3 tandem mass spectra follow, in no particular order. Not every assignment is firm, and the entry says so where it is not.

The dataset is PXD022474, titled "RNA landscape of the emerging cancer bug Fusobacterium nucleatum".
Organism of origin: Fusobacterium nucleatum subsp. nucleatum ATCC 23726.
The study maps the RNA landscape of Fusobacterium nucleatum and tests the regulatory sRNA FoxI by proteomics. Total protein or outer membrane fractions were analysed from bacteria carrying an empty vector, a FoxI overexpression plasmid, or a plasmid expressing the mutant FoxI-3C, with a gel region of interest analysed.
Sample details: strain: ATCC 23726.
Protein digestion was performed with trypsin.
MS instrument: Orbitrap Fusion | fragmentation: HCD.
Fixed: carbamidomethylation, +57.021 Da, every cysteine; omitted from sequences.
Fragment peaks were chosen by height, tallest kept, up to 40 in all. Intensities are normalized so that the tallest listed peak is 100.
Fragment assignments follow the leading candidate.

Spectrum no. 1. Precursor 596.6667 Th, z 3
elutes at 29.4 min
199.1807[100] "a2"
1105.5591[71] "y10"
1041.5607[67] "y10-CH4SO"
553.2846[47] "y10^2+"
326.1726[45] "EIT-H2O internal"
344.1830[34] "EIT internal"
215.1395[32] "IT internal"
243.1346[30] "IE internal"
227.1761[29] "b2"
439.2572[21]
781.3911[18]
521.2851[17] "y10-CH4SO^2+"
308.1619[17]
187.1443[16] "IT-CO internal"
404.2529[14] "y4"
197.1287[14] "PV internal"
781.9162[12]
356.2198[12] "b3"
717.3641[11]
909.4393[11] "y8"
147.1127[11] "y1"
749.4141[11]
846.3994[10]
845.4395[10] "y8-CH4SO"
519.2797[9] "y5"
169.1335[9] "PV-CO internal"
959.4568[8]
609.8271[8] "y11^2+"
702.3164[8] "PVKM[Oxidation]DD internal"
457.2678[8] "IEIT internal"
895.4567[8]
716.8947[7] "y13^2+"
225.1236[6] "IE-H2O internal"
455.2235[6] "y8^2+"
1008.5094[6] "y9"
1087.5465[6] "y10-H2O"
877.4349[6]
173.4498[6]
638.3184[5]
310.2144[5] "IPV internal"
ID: IIEITIPVKM[Oxidation]DDGSIK
ID confidence: tentative, 50%
Next best: IIEITIPVKM[Oxidation]DDGSLK [tentative, 50%]
The I/L forms fit the peaks equally well.

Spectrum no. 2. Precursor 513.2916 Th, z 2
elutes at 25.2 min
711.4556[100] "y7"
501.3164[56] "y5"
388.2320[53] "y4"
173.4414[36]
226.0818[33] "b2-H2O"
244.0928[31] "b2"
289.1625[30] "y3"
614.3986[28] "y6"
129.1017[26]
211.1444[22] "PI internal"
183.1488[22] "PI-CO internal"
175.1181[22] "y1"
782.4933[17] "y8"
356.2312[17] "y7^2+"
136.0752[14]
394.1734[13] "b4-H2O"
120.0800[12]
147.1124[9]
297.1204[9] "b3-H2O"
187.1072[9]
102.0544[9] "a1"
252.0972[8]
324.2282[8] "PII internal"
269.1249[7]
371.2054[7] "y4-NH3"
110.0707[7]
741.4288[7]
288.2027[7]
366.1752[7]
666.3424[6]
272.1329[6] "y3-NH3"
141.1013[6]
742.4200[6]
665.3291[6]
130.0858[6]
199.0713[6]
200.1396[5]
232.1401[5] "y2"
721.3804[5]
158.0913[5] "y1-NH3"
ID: ENAPIIVGGR
ID confidence: tentative, 50%
Next best: ENAPLIVGGR [tentative, 50%]
The I/L forms fit the peaks equally well.

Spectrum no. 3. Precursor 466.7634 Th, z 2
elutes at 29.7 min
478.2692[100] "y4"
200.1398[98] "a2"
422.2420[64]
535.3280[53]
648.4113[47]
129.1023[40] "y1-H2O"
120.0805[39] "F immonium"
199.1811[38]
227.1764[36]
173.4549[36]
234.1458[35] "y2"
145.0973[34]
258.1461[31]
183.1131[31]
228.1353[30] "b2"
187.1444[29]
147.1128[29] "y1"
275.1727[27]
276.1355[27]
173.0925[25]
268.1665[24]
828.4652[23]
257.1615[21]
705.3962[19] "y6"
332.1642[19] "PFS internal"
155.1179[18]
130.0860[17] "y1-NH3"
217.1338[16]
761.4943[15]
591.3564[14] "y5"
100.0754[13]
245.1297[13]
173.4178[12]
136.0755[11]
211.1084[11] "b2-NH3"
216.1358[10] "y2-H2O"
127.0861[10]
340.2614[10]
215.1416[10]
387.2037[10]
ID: NLNLPFSK
ID confidence: tentative, 50%
Next best: NINLPFSK [tentative, 50%]
The I/L forms fit the peaks equally well.